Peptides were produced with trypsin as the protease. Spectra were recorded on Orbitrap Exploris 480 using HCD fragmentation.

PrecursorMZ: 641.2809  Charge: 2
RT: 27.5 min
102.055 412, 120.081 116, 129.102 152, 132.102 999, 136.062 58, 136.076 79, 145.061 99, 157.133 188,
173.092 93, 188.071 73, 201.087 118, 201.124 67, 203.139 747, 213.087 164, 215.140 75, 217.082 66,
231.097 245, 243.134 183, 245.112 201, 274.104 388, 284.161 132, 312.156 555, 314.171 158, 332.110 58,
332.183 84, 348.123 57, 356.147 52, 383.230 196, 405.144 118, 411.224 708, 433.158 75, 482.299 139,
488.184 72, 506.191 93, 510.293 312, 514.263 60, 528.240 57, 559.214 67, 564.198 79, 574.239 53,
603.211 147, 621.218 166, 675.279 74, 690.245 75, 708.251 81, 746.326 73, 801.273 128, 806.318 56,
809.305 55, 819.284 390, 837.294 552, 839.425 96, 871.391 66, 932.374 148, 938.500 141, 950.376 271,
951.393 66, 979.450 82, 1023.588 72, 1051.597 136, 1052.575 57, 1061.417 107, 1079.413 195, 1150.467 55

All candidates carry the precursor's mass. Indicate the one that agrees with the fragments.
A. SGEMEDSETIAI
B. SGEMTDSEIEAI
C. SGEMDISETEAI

Which one? B, SGEMTDSEIEAI. For the b and y ions, the match counts are 7 for A, 13 for B and 9 for C.

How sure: 99%
Fragment assignments: y1 (132.102), y2 (203.139), y3 (332.183), b2 (145.061), b3 (274.104), b4 (405.144), b5 (506.191), b6 (621.218), b7 (708.251), b8 (837.294), b9 (950.376), b10 (1079.413), b11 (1150.467), y3-H2O (314.171), b5-H2O (488.184), b6-H2O (603.211), b7-H2O (690.245), b8-H2O (819.284), b9-H2O (932.374), b10-H2O (1061.417), internal EA-CO (173.092), internal EA (201.087), internal EI-CO (215.140), internal TD (217.082), internal EI (243.134), internal DSE (332.110), internal MTD (348.123), internal TDSE (433.158), E immonium (102.055)